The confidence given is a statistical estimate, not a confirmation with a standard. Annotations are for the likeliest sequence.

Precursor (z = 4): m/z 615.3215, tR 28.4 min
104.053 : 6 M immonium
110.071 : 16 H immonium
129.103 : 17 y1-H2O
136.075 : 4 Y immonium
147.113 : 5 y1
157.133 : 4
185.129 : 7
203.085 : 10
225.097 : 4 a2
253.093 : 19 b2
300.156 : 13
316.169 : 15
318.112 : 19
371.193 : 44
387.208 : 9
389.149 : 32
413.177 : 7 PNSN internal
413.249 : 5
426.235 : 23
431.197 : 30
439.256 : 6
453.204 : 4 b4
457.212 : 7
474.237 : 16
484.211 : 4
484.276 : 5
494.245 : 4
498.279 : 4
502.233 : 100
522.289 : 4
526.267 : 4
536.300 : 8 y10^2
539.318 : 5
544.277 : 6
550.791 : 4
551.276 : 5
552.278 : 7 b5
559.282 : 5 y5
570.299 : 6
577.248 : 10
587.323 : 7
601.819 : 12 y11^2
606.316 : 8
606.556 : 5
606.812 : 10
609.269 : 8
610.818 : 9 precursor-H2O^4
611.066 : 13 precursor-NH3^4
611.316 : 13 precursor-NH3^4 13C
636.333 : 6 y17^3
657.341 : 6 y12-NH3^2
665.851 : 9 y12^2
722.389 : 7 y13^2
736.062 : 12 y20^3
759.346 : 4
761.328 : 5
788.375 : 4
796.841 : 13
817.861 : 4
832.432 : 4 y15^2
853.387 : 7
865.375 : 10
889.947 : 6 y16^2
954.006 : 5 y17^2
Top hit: DHSLVKDGYLQMVASRVPNSNK (very strong)
Chemical formula: C105H172N32O34S
Calculated mass: 2457.2434 Da
Error: +5.5 ppm
Share of listed intensity explained: 29%
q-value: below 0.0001
Neutral mass: 2457.257 Da

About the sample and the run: Species in the dataset: Cellulophaga lytica and Pseudosulfitobacter pseudonitzschiae. Sample details: material: cells from agar colonies; medium: RMAR agar (1.2% agar). The protease here was trypsin. How were the spectra acquired? On Orbitrap Exploris 480, using HCD.